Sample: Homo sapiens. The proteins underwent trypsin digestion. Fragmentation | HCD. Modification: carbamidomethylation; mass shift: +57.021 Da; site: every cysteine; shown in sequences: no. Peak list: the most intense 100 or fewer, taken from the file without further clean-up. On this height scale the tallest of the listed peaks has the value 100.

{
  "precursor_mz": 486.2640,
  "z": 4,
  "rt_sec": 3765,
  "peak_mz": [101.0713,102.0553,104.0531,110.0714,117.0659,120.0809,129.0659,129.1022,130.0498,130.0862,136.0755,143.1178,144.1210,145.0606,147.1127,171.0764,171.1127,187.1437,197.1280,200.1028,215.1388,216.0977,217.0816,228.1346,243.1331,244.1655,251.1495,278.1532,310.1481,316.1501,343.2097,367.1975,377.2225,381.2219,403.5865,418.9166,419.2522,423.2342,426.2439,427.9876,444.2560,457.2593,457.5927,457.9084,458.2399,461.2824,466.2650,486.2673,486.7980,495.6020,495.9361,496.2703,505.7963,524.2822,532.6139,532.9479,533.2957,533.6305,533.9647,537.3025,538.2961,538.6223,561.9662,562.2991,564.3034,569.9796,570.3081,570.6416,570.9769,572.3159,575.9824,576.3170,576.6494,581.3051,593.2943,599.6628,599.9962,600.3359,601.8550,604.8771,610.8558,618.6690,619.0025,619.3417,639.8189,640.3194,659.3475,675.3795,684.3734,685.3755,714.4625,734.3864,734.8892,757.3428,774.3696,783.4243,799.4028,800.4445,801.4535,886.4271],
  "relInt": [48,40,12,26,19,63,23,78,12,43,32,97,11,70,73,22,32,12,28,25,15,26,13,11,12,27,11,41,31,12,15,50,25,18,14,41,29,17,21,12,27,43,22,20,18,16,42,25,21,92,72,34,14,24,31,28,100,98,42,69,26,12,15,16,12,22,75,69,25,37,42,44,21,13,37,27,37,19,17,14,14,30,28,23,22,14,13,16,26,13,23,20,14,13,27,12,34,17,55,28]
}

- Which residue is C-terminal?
  That is lysine (K).

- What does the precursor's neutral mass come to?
  Take the m/z, subtract 1.00728, multiply what remains by 4, and you get 1941.027 Da.

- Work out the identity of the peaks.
  E immonium 102.0553, M immonium 104.0531, H immonium 110.0714, y1-18 129.1022, y1-17 130.0862, y1 147.1127, y2 278.1532, b3 310.1481, y3 377.2225, b4 423.2342, precursor^4+ 486.2673, y5 593.2943, b11-18^2+ 601.8550, b11^2+ 610.8558, y11^2+ 639.8189, y11^2+ M+1 640.3194, b12^2+ 675.3795, b14^2+ 783.4243

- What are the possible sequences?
  - ATHIKLPRTTTESEVMK [confident]

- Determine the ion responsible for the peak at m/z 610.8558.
  m/z 610.8558: b11^2+, the first 11 residues (ATHIKLPRTTT), charge 2+.

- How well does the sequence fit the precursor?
  Theory gives m/z 486.2661; the error is then -4.3 ppm.

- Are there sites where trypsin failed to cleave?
  It contains 2, located after K5 and R8.

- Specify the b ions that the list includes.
  b3, b4, b11, b12 and b14.